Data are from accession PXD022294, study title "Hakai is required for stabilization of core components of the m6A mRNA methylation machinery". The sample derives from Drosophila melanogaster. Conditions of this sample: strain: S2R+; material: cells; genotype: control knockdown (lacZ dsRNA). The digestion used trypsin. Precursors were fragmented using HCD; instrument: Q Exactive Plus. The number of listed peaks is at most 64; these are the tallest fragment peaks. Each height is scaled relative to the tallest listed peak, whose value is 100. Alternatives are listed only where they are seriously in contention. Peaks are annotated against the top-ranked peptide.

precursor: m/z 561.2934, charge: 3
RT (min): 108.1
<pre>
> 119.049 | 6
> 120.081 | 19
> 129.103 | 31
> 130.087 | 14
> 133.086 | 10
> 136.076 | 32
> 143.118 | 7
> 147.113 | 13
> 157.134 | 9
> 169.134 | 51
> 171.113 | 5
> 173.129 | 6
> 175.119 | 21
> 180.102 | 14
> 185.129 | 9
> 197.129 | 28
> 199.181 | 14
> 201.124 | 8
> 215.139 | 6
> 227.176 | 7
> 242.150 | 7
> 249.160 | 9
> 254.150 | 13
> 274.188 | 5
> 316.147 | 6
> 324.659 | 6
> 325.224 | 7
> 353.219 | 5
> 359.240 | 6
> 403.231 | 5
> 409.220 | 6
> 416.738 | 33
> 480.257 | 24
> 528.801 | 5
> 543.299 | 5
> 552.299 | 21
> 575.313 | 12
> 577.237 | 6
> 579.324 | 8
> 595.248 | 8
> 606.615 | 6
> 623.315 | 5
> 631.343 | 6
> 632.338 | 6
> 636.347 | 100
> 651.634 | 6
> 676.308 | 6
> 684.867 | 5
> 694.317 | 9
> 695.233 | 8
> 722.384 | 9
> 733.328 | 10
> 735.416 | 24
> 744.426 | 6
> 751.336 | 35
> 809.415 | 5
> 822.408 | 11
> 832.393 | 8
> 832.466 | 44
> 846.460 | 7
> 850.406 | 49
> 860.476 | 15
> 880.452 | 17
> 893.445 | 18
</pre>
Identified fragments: y1 +R (175.119); y3 +AY (409.220); y4 +A (480.257); y5 +V (579.324); y6 +G (636.347); y7 +V (735.416); y8 +P (832.466); y8^2 (416.738); b5 (595.248); b6 +V (694.317); b7 +G (751.336); b8 +V (850.406); b5-H2O (577.237); b6-H2O (676.308); b7-H2O (733.328); b8-H2O (832.393); a2 (201.124); a3 (316.147); a8 (822.408); int VA-CO (143.118); int VP-CO (169.134); int VA (171.113); int VP (197.129); int VAA (242.150); int GVP (254.150); int VGVP (353.219); Imm-Y (136.076)
First choice: EVDHNVGVPVGVAAYR, 99%
Chemical formula: C74H116N22O23
Error: +0.0 ppm
Intensity explained: 61%
Backbone bonds with an ion: 10 of 15
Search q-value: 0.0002
Neutral mass: 1680.858 Da